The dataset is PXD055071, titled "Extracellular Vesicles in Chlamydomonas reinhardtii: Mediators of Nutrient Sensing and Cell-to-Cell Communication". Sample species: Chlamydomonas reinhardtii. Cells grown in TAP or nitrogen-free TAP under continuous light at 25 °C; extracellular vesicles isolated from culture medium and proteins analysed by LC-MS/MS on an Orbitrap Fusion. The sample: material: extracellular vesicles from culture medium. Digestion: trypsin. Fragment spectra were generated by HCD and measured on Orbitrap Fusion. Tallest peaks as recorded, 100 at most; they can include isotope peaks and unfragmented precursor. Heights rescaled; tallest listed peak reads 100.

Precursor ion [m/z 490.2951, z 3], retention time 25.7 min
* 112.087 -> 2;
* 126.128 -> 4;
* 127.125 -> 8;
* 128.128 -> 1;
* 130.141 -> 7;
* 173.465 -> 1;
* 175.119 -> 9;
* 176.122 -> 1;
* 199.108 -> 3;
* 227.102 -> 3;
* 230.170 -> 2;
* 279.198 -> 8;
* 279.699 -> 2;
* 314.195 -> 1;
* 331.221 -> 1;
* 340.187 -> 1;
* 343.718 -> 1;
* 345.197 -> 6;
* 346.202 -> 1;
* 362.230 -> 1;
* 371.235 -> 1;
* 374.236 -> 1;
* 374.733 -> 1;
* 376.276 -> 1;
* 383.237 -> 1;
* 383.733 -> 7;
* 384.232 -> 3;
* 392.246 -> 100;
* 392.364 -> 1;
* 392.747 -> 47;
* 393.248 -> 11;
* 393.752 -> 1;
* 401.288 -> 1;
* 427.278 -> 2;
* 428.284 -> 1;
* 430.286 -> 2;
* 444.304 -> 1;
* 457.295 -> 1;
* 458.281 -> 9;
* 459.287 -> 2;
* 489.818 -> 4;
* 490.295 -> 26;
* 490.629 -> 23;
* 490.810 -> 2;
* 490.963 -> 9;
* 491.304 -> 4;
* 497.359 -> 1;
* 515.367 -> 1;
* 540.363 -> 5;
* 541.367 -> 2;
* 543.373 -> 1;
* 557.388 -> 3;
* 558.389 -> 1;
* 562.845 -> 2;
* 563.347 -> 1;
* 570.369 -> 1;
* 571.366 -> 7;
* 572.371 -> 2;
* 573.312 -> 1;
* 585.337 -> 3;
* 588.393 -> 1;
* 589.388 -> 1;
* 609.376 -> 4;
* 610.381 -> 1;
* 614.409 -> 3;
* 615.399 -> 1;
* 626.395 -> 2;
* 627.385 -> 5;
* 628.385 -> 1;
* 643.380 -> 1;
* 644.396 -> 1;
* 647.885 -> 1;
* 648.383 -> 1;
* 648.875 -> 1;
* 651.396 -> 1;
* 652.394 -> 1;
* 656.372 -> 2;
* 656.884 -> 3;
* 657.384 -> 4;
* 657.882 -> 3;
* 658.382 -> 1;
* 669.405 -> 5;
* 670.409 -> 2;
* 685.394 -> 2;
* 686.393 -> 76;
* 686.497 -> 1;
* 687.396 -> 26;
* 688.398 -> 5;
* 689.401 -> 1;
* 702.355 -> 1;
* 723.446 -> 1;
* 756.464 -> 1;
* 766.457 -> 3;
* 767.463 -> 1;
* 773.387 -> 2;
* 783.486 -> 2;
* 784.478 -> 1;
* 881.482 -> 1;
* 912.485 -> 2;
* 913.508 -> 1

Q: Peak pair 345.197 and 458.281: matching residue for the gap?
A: The gap comes to 113.084. The residue that fits is leucine or isoleucine (L/I), residue mass 113.084.

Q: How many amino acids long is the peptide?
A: 10 residues.

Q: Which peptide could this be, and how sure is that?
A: (+229.16)-DLLDPELLRR [99%]

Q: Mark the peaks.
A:
112.087 R-NH3 immonium
126.128 tag reporter
127.125 tag reporter
128.128 tag reporter
130.141 tag reporter
175.119 y1
176.122 y1 iso1
199.108 int PE-CO
227.102 int PE
230.170 cleaved tag
279.198 y4^2
279.699 y4^2 iso1
314.195 y2-NH3
331.221 y2
340.187 int PEL
343.718 y5^2
345.197 b1
346.202 b1 iso1
383.237 y6-H2O^2
383.733 y6-NH3^2
384.232 y6-NH3^2 iso1
392.246 y6^2
392.747 y6^2 iso1
393.248 y6^2 iso2
393.752 y6^2 iso3
427.278 y3-NH3
428.284 y3-NH3 iso1
430.286 a2
444.304 y3
458.281 b2
459.287 b2 iso1
490.295 prec^3
490.629 prec^3 iso1
490.963 prec^3 iso2
540.363 y4-NH3
541.367 y4-NH3 iso1
543.373 a3
557.388 y4
558.389 y4 iso1
562.845 y9^2
563.347 y9^2 iso1
571.366 b3
572.371 b3 iso1
609.376 int PELLR
610.381 int PELLR iso1
647.885 b9^2
648.383 b9^2 iso1
669.405 y5-NH3
670.409 y5-NH3 iso1
686.393 b4
687.396 b4 iso1
688.398 b4 iso2
689.401 b4 iso3
766.457 y6-NH3
767.463 y6-NH3 iso1
783.486 y6
881.482 y7-NH3
912.485 b6

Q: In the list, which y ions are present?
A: y1, y2, y3, y4, y5, y6 and y9.

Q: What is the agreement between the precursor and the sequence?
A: Calculated m/z: 490.2943; error: +1.5 ppm.